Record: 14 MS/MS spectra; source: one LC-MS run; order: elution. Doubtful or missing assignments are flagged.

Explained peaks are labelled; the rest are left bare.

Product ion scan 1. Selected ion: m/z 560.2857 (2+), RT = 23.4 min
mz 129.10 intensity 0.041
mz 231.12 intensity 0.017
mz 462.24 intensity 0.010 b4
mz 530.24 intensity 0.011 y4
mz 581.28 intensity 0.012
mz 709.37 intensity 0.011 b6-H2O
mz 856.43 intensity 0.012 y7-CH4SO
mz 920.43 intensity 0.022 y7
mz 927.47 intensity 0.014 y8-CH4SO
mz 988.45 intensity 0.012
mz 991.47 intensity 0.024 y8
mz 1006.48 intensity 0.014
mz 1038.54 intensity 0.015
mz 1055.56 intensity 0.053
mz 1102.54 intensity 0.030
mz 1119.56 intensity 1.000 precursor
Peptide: KAFDKHM[Oxidation]NL
Assignment confidence: 90%
PTMs: oxidation on M7; Calculated mass: 1118.5543 Da; Bond coverage: 4 of 8

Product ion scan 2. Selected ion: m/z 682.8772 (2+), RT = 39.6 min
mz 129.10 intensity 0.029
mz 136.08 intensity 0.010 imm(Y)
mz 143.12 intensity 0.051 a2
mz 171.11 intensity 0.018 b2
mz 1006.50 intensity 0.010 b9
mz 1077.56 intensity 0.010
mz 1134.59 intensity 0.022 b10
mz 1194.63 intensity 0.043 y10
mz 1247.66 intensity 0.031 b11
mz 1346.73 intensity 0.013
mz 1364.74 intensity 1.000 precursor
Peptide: GIADDYDKKKLV
Assignment confidence: 90%
PTMs: none; Calculated mass: 1363.7347 Da; Bond coverage: 4 of 11

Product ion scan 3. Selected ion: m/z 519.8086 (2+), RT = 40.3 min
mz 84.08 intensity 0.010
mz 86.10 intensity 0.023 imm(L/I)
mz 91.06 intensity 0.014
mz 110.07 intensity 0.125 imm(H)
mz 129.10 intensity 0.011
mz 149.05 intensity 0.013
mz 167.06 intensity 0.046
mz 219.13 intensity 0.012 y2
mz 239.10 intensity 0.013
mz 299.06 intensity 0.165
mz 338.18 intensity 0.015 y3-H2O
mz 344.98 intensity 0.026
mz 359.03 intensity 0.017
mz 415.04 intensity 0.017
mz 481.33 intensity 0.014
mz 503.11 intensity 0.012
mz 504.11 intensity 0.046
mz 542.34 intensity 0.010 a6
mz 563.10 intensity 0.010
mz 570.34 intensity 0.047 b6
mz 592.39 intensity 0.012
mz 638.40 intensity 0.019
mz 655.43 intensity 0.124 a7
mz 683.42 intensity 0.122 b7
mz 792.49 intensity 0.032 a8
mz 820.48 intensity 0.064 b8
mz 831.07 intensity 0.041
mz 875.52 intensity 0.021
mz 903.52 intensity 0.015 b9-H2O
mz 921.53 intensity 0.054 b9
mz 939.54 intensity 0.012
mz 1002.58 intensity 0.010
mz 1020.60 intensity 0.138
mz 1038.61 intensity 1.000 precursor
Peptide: RLVGSGLHTV
Assignment confidence: 90%
PTMs: none; Calculated mass: 1037.5982 Da; Bond coverage: 4 of 9; Protein: EMILIN-1 (EMILIN1, Q9Y6C2)

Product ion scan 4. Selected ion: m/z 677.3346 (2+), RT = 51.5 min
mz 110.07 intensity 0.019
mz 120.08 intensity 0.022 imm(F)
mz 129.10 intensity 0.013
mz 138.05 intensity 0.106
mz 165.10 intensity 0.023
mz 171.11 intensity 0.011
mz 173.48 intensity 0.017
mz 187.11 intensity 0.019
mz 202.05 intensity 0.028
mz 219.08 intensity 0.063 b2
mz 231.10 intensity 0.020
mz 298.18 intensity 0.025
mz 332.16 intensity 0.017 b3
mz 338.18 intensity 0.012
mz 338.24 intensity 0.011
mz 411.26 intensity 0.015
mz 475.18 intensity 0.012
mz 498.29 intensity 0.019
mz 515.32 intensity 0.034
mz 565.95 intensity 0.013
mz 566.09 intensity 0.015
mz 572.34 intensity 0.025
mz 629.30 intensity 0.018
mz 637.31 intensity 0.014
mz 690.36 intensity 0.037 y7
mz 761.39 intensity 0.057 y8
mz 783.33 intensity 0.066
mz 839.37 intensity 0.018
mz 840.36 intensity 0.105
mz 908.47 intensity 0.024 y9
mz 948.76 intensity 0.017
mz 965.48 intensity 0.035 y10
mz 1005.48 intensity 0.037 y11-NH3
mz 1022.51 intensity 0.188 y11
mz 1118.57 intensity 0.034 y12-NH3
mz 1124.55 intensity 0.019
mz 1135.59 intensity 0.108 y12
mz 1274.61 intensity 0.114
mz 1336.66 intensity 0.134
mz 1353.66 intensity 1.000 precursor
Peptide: AM[Oxidation]IGGFAGRIGSSN
Assignment confidence: 90%
PTMs: oxidation on M2; Calculated mass: 1352.6507 Da; Bond coverage: 6 of 13; Protein: Myelin expression factor 2 (MYEF2, Q9P2K5)

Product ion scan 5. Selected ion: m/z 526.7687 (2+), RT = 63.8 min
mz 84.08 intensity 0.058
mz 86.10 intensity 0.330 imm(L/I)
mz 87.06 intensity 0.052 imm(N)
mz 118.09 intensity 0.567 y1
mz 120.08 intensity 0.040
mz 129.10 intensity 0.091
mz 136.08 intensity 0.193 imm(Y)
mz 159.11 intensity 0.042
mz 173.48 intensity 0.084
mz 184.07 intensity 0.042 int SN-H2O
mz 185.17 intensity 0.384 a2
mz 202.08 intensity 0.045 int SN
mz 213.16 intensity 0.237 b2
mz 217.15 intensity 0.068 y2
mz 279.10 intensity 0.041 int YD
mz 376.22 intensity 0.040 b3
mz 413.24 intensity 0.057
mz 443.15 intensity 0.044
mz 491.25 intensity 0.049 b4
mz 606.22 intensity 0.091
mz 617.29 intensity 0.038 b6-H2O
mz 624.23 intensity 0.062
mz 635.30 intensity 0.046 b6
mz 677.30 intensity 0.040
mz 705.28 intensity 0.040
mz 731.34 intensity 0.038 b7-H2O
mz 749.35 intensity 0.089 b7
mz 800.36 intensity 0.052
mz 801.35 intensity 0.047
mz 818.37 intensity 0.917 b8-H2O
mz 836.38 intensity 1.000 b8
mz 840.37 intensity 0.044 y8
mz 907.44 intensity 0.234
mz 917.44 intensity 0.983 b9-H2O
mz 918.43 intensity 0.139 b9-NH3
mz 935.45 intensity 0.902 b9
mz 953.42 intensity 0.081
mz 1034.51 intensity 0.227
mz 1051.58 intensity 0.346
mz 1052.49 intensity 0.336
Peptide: VLYDGSNSVV
Assignment confidence: 99%
PTMs: none; Calculated mass: 1051.5186 Da; Bond coverage: 7 of 9; Protein: Low-density lipoprotein receptor-related protein 1B (LRP1B, Q9NZR2)

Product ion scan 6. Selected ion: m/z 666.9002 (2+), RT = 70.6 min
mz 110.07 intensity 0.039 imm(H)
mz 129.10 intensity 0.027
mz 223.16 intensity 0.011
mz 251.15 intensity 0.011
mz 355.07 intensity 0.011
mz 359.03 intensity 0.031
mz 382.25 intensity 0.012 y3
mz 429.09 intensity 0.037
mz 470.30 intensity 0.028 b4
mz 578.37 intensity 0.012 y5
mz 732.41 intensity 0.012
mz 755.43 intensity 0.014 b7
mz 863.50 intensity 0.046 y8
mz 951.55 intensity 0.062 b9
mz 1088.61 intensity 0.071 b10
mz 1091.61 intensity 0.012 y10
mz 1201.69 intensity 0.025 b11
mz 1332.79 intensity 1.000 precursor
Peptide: KLLDPSTPVHIL
Assignment confidence: 99%
PTMs: none; Calculated mass: 1331.7813 Da; Bond coverage: 6 of 11; Protein: DDB1- and CUL4-associated factor 16 (DCAF16, Q9NXF7)

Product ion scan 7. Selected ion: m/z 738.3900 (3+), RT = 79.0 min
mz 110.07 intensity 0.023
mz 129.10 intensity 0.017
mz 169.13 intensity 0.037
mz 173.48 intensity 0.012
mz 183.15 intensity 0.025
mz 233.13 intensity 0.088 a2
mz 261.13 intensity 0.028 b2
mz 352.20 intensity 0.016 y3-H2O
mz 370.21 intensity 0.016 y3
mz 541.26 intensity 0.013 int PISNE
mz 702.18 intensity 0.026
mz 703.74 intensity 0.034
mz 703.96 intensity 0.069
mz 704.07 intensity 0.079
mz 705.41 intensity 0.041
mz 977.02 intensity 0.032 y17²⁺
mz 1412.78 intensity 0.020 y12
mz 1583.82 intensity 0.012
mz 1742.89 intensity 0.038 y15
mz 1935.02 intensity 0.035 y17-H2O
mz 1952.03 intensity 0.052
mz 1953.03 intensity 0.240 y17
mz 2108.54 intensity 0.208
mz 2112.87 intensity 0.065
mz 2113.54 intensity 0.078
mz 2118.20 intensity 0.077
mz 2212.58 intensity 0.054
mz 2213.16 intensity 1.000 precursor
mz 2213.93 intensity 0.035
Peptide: M[Oxidation]LPISNEPISKEEFVIHTI
Assignment confidence: 60%

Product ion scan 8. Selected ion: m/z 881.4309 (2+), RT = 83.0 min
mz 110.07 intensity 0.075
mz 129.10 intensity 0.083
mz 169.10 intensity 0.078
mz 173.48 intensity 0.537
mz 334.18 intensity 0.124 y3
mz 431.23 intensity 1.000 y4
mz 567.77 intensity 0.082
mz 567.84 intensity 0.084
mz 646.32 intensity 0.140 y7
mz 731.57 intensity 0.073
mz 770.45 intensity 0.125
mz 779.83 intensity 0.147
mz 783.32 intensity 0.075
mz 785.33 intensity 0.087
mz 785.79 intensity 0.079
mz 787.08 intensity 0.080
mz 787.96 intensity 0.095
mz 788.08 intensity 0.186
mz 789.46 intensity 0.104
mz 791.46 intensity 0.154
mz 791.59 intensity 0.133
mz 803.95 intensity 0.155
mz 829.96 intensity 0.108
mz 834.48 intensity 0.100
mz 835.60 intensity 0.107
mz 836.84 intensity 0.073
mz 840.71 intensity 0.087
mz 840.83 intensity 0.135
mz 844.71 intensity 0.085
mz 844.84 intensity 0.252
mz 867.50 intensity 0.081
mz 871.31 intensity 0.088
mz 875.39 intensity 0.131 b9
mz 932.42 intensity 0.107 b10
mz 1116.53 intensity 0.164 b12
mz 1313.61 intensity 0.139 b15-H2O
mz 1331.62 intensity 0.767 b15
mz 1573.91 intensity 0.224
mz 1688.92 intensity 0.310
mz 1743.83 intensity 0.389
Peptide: GQAATM[Oxidation]EGIGAIGGTPPAF
Assignment confidence: 90%
PTMs: oxidation on M6; Calculated mass: 1760.8403 Da; Bond coverage: 5 of 18; Protein: Non-POU domain-containing octamer-binding protein (NONO, Q15233)

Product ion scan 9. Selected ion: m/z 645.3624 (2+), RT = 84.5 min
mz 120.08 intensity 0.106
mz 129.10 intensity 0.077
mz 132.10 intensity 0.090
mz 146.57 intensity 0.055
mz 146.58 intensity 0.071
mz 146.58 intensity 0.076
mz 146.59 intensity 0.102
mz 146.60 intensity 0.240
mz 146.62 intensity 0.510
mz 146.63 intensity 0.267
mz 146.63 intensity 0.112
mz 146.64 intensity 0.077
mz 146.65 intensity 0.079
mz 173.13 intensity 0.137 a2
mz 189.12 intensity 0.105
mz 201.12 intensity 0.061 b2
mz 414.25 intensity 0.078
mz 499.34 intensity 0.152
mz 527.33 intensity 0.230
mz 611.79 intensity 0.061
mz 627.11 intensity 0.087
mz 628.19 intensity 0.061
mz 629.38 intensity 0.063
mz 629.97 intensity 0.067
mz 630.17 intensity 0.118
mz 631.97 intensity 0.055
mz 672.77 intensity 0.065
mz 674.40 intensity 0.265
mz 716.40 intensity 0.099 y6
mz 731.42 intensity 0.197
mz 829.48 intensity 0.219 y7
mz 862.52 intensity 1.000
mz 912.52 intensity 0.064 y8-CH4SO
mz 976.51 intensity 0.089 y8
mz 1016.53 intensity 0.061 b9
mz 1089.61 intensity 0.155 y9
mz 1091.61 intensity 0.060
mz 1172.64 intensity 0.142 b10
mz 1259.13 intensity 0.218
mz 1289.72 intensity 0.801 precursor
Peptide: SIIM[Oxidation]LEALERV
Assignment confidence: 90%
PTMs: oxidation on M4; Calculated mass: 1288.7061 Da; Bond coverage: 6 of 10

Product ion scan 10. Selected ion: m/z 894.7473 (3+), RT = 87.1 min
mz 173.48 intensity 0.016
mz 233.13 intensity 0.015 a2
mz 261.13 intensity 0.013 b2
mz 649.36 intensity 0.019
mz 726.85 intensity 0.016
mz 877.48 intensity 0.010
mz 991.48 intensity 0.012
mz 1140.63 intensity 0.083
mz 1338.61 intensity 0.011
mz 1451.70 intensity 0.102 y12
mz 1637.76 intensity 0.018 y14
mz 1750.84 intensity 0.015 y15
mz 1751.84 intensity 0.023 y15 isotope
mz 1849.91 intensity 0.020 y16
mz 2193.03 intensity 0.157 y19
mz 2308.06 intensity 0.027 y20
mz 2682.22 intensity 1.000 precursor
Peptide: M[Oxidation]LNDPDMVLADPATEDTFRMDRL
Assignment confidence: 90%
PTMs: oxidation on M1; Calculated mass: 2681.2135 Da; Bond coverage: 7 of 22; Protein: CREB-regulated transcription coactivator 1 (CRTC1, Q6UUV9)

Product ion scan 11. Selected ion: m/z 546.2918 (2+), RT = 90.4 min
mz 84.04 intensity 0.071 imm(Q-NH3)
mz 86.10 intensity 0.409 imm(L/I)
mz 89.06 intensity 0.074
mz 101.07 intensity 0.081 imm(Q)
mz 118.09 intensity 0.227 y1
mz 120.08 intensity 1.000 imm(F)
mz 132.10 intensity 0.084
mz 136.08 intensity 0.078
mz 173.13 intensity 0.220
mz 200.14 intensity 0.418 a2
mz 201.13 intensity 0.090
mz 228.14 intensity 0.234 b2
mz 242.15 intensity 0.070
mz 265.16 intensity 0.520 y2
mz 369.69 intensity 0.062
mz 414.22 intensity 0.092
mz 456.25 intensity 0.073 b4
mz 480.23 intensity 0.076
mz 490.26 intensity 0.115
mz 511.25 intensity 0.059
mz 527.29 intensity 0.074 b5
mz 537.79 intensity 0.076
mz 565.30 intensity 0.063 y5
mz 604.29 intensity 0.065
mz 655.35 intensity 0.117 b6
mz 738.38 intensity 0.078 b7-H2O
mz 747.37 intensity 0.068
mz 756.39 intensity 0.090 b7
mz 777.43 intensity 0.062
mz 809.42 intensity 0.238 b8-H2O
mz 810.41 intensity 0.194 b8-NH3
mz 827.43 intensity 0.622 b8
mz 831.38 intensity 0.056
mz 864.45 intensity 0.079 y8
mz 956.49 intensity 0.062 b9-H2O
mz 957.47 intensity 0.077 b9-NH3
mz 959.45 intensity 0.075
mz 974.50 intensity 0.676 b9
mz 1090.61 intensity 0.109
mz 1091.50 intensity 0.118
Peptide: NILDAQTAFV
Assignment confidence: 99%
PTMs: none; Calculated mass: 1090.5659 Da; Bond coverage: 7 of 9; Protein: Multidrug resistance-associated protein 1 (ABCC1, P33527)

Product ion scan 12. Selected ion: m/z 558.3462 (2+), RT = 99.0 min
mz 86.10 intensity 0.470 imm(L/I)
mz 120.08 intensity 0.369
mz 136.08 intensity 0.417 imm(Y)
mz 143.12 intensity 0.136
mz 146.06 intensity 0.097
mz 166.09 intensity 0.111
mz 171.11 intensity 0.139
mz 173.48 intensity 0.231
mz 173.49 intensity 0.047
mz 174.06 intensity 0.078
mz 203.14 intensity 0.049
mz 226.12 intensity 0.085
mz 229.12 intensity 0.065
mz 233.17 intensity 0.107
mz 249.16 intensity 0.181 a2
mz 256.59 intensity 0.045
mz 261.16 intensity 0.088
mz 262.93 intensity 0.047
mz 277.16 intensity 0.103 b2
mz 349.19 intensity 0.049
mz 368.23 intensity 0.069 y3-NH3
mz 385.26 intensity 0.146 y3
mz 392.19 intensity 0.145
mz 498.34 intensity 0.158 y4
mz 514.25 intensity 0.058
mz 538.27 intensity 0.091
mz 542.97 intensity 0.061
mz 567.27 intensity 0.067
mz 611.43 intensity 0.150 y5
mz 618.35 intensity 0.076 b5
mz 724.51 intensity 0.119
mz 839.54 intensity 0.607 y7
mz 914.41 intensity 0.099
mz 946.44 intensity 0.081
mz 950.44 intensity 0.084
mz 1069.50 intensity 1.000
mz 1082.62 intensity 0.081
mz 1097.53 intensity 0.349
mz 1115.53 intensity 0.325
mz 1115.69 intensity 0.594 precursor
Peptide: YLLDLLRLP
Assignment confidence: 80%
Close rivals: YLDLLLRLP, probability 15%
The peaks leave doubt about the order of one residue pair.

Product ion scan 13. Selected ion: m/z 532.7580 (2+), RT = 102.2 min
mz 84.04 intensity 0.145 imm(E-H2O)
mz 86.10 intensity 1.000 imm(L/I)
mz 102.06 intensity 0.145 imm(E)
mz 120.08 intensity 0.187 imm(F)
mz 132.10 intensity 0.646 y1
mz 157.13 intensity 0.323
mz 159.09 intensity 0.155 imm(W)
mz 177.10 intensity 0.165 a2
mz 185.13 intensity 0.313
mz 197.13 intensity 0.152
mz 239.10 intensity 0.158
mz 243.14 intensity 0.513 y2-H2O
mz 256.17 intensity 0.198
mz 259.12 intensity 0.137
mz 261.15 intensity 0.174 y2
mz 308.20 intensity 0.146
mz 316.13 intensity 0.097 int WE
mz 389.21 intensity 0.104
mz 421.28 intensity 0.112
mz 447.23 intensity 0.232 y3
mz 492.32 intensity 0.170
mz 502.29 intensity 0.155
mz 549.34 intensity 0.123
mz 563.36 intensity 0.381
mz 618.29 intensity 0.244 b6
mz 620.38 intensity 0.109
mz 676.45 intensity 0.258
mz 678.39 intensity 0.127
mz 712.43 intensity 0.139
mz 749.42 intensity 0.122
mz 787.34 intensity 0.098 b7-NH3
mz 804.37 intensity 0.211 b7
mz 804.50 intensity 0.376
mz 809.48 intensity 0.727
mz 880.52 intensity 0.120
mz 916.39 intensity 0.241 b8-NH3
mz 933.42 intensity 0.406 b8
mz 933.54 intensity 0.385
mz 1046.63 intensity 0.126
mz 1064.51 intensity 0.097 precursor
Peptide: GFNEGLWEI
Assignment confidence: 90%
PTMs: none; Calculated mass: 1063.4975 Da; Bond coverage: 3 of 8
Likely co-fragmented peptide: AIAPPLLQEL [z=2] - b2 185.13, b3 256.17, y3 389.21, y4 502.29, b6 563.36, b7 676.45, y6 712.43, b8 804.50, y7 809.48, y8 880.52, b9 933.54

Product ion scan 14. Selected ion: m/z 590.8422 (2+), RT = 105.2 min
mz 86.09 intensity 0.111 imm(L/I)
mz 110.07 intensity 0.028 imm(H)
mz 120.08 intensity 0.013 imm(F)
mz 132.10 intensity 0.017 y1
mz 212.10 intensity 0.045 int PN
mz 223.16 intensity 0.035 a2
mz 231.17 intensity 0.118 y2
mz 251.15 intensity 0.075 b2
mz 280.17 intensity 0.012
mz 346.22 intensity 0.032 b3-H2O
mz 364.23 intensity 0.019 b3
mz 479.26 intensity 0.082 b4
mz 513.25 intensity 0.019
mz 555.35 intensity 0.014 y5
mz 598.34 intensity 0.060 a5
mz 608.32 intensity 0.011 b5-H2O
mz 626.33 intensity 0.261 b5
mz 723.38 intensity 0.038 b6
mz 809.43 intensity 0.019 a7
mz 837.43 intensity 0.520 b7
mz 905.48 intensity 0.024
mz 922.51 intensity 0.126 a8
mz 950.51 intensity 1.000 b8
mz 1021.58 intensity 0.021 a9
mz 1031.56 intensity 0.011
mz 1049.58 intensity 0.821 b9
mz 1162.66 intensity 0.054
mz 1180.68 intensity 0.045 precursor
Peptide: HLLDFPNIVI
Assignment confidence: 99%
PTMs: none; Calculated mass: 1179.6652 Da; Bond coverage: 8 of 9; Protein: Pre-mRNA-processing-splicing factor 8 (PRPF8, Q6P2Q9)

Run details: Sample organism: Homo sapiens. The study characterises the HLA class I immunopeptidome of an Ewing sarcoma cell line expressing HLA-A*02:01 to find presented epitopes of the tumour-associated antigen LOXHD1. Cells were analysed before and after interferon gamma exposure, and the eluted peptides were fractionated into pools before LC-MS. Sample conditions: run type: fraction series; strain: SK-N-MC expressing HLA-A*02:01; material: cells; health: Ewing sarcoma; treatment: untreated; extract: HLA class I peptides (bb7.2 immunoprecipitation); fraction: 6. No protease was added before measurement. Mass spectrometer used: Orbitrap Fusion.